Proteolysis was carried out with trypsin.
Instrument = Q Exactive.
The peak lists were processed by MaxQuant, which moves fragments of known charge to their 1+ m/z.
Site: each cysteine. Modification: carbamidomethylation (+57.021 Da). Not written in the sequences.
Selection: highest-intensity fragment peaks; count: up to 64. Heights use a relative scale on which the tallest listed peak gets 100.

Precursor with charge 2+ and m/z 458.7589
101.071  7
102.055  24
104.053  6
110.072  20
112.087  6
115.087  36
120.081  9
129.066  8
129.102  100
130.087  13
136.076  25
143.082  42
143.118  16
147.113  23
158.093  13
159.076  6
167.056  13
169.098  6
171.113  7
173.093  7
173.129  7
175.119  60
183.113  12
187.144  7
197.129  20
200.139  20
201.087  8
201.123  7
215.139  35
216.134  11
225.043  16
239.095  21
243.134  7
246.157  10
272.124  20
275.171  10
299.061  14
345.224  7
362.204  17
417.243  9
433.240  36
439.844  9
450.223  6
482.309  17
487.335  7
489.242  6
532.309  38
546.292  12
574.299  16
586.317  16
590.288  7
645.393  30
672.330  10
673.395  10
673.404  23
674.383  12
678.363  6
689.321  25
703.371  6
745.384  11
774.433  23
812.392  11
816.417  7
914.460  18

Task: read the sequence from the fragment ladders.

The precursor has m/z 458.7589 and charge 2+, which gives a neutral mass of 915.503 Da.

The y-ion series, read from the C-terminus, with a start of 19.018 (water plus a proton):
y1 147.113: +128.095 = K
y 275.171: +128.058 = a gap that may be Q, or A + G (this step gives no order)
y 362.204: +87.033 = S
y 433.240: +71.036 = A
y 532.309: +99.069 = V
y 645.393: +113.084 = L/I
y 774.433: +129.040 = E
Beyond the last y ion, up to the whole peptide (MH+): 142.08 = a mass that would fit A + A

With a proton (1.007) as the starting point, the b ladder from the N-terminus reads:
b2 143.082: +142.075 = a mass that would fit A + A
b3 272.124: +129.042 = E

From these steps alone: <142.075>ELVAS<128.058>K. I and L are not distinguished.

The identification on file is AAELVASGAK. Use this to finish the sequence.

AA accounts for the 142.075 gap (calc. 142.074).
GA accounts for the 128.058 gap (calc. 128.059).
Total: 915.503 Da calculated, 915.503 Da from the precursor.

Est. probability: 99%
Fragment matches: 102.055 = immonium E | 115.087 = a2 | 129.102 = y1-H2O | 130.087 = y1-NH3 | 143.082 = b2 | 147.113 = y1 | 200.139 = y2-H2O | 201.123 = y2-NH3 | 272.124 = b3 | 275.171 = y3 | 362.204 = y4 | 433.240 = y5 | 532.309 = y6 | 645.393 = y7 | 774.433 = y8